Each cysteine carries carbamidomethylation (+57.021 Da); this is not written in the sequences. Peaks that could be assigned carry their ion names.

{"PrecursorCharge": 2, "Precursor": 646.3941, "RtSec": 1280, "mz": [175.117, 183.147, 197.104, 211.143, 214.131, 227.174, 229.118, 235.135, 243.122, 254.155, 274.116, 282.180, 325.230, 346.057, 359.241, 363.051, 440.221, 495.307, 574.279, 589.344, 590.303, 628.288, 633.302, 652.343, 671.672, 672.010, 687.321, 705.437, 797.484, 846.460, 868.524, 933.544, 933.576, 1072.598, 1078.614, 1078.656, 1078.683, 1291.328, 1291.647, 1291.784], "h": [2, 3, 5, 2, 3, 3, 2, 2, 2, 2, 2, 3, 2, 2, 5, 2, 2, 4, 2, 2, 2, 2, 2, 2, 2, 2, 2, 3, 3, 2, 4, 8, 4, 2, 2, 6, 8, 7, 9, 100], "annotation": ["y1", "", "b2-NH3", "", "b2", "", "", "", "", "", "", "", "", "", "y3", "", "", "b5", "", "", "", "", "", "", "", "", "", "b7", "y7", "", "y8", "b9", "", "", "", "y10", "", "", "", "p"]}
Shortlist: {"GRPIAPLLDALR": "firm, 99%"}
Formula: C58H102N18O15; Precursor error: -2.8 ppm; Cleavages seen: 6 of 11; Residues the ladder does not order: G1-R2, P3-I4, P6-L7, L8-D9, A10-L11

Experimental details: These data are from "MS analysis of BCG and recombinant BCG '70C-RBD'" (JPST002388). Enzyme: trypsin. Instrument used: TripleTOF 5600.